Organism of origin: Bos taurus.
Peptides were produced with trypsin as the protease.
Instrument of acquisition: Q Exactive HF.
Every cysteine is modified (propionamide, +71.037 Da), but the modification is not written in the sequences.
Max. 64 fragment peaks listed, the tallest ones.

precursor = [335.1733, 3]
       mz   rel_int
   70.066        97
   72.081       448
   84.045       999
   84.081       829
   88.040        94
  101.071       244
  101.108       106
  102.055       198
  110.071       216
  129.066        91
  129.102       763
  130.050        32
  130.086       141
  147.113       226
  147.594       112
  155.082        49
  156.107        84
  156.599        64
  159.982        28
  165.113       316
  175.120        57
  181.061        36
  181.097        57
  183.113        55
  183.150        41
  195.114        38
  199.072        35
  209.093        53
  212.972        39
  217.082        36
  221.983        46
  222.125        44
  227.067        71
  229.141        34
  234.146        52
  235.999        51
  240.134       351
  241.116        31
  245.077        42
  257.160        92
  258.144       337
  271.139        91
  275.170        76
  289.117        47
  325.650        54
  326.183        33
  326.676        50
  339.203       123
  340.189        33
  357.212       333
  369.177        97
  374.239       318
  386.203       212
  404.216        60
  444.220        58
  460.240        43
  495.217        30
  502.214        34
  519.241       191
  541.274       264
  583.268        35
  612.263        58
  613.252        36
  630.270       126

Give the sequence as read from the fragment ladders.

A neutral mass of 1002.498 Da follows from the precursor at m/z 335.1733 with charge 3+.

y series, reading in from the C-terminus, initial value water plus a proton (19.018):
y1 147.113: +128.095 = K
y2 275.170: +128.057 = Q
y3 404.216: +129.046 = E
y4 519.241: +115.025 = D
Subtracting the last y ion from MH+: 484.26 = an open gap

b-ion ladder, read starting at the N-terminus, from a single proton (1.007):
b2 258.144: +257.137 = maybe E + K, or R + T; order not shown
b3 357.212: +99.068 = V

b 357.212 plus y 519.241 differs from the neutral mass plus two protons by 128.06 = Q

Result: [257.137]VQDEQK, incomplete where a mass is shown.

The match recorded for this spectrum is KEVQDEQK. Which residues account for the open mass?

Gap 257.137 -> KE (257.138)
Calculated mass 1002.498 Da; observed 1002.498 Da.

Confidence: 0.99
Peak annotations: 147.113 is y1, 275.170 is y2, 404.216 is y3, 519.241 is y4, 258.144 is b2, 357.212 is b3, 129.102 is y1-H2O, 130.086 is y1-NH3, 257.160 is y2-H2O, 386.203 is y3-H2O, 502.214 is y4-NH3, 630.270 is y5-NH3, 240.134 is b2-H2O, 241.116 is b2-NH3, 339.203 is b3-H2O, 340.189 is b3-NH3, 583.268 is b5-NH3, 101.108 is a1, 72.081 is imm(V), 84.045 is imm(E-H2O), 84.081 is imm(K-NH3), 88.040 is imm(D), 101.071 is imm(Q), 102.055 is imm(E)